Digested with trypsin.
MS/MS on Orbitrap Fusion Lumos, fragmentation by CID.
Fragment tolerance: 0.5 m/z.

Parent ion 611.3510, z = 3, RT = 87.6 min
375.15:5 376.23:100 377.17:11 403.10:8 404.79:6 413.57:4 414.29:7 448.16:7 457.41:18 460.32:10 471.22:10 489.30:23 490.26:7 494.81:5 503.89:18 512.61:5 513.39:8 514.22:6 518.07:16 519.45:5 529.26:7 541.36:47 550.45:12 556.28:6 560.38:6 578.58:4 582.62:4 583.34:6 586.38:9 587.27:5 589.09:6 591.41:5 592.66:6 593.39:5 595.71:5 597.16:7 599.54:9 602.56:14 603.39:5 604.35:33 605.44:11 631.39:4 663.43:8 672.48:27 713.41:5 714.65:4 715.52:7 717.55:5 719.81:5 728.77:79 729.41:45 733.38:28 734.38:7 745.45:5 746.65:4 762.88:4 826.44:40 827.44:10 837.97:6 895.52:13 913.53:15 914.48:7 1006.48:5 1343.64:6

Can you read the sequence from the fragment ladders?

The precursor has m/z 611.3510 and charge 3+, which gives a neutral mass of 1831.031 Da.

From the C-terminus, the y series, with water plus one proton (19.018) as its origin:
y1 376.23: +357.21 = K(+229.16)
y2 489.30: +113.07 = L/I
y3 604.35: +115.05 = D
y4 733.38: +129.03 = E
y6 1006.48: +273.10 = tentatively C(+57.02) + L/I, or S + W, order unknown
Beyond the last y ion, up to the whole peptide (MH+): 825.56 = a gap (residues unknown)

For the b series, read from the N-terminus and start from a proton (1.007):
b2 414.29: +413.28 = tentatively A + L/I, or P + S, after taking off the terminal +229.16, order unknown
b3 529.26: +114.97 = D
b5 713.41: +184.15 = tentatively A + L/I, or P + S, order unknown
b6 826.44: +113.03 = L/I
b7 913.53: +87.09 = S
b? 1343.64: +430.11 = a gap (residues unknown)
From: last b ion; to: whole peptide (MH+ - H2O); difference: 470.39 = tentatively K(+229.16) + L/I, order unknown

b 913.53 plus y 733.38 differs from the neutral mass plus two protons by 186.14 = W

What the steps support is [413.28]D[184.15]LSWEDLK[TMT6plex]; they leave the rest open. L stands for leucine or isoleucine, which have the same mass.

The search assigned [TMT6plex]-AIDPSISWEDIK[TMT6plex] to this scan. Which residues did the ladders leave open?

Gap 413.28 -> [TMT6plex]-AI (413.284)
Gap 184.15 -> PS (184.085)
The peptide's calculated mass is 1831.013 Da.

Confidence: very high
Fragment ions:
* 376.23 = y1
* 377.17 = y1 isotope
* 404.79 = b6-H2O++
* 414.29 = b2
* 457.41 = b7++
* 460.32 = y5++
* 471.22 = y2-H2O
* 489.30 = y2
* 490.26 = y2 isotope
* 503.89 = y6++
* 529.26 = b3
* 541.36 = b8-H2O++
* 550.45 = b8++
* 560.38 = y7++
* 586.38 = y3-H2O
* 604.35 = y3
* 605.44 = y3 isotope
* 672.48 = b10++
* 713.41 = b5
* 719.81 = b11-H2O++
* 728.77 = b11++
* 733.38 = y4
* 734.38 = y4 isotope
* 826.44 = b6
* 827.44 = b6 isotope
* 895.52 = b7-H2O
* 913.53 = b7
* 914.48 = b7 isotope
* 1006.48 = y6
* 1343.64 = b10